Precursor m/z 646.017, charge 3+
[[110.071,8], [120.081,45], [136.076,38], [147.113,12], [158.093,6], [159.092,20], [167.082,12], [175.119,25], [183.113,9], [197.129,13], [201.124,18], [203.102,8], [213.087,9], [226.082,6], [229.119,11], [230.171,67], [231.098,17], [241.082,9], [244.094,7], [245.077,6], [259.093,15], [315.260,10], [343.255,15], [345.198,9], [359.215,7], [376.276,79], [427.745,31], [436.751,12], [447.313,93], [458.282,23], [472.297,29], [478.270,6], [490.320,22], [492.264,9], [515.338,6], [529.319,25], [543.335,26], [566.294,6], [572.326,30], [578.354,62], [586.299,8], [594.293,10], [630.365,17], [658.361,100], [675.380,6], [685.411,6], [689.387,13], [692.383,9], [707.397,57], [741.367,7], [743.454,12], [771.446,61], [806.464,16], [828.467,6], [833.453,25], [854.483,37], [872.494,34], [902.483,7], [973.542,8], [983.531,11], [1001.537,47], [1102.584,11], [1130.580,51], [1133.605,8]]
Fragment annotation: 376.276 is y1 +K[+229.1629]; 447.313 is y2 +A; 578.354 is y3 +M; 707.397 is y4 +E; 806.464 is y5 +V; 343.255 is b1 +[+229.1629]-L; 472.297 is b2 +E; 529.319 is b3 +G; 658.361 is b4 +E; 771.446 is b5 +L; 872.494 is b6 +T; 1001.537 is b7 +E; 1130.580 is b8 +E; 689.387 is y4-H2O; 345.198 is y4-H2O²⁺; 854.483 is b6-H2O; 983.531 is b7-H2O; 315.260 is a1; 630.365 is a4; 743.454 is a5; 973.542 is a7; 1102.584 is a8; 201.124 is int EV-CO; 203.102 is int TE-CO; 213.087 is int TE-H2O; 229.119 is int EV; 231.098 is int TE; 241.082 is int EE-H2O; 259.093 is int EE; 230.171 is whole tag
Peptide call: [+229.1629]-LEGELTEEVEMAK[+229.1629]
Conf.: 0.99
Share of listed intensity explained: 67%; Bonds covered: 12 of 12; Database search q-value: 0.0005; From protein: Structural maintenance of chromosomes protein 1A (SMC1A, Q14683); Protein positions: 455-467; Observed mass: 1935.029 Da; Order taken from the database: none

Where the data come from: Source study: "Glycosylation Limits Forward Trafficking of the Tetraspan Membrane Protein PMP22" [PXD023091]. The sample derives from Homo sapiens. HEK293 cells transfected with myc-PMP22 variants; anti-myc co-IP from CHAPS lysates, chloroform/methanol precipitation, trypsin digestion, TMT 6-plex labelling; MudPIT LC-MS/MS on Q Exactive HF or Exploris 480, DDA HCD. The sample: strain: HEK293; material: cell lysate; treatment: anti-myc co-immunoprecipitation (PMP22 bait); extract: anti-myc immunoprecipitate; method: TMT 6-plex, MudPIT LC-MS/MS. The proteins underwent trypsin digestion. Precursors were fragmented using HCD.